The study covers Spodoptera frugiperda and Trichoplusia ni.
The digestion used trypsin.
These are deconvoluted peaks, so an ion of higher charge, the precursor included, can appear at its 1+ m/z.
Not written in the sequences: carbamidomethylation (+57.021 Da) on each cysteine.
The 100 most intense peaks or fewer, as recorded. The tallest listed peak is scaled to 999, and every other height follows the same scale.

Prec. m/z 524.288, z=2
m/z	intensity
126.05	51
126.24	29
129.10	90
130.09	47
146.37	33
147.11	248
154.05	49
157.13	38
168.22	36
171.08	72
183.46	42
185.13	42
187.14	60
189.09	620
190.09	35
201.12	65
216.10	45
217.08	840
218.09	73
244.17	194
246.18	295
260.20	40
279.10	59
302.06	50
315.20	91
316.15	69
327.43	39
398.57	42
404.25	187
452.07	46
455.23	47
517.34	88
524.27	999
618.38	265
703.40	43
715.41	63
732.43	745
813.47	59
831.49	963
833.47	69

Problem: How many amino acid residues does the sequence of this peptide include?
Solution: The peptide is 10 residues long.

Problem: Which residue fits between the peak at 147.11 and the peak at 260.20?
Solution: Measured gap 113.09 versus residue mass 113.08: a match to leucine or isoleucine (L/I).

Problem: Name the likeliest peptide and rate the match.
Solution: SEVNTLGSIK
Conf.: 99%

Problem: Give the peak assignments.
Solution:
147.11,y1
260.20,y2
404.25,y4
517.34,y5
618.38,y6
732.43,y7
831.49,y8
217.08,b2
316.15,b3
129.10,y1-H2O
130.09,y1-NH3
715.41,y7-NH3
189.09,a2
201.12,internal-SI
216.10,internal-NT
190.09,a2 iso1
218.09,b2 iso1

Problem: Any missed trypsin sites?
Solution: There are none.

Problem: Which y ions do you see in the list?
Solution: y1, y2, y4, y5, y6, y7 and y8.

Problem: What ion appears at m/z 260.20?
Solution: At m/z 260.20 the ion is y2, which denotes the last 2 residues (IK), charge 1+.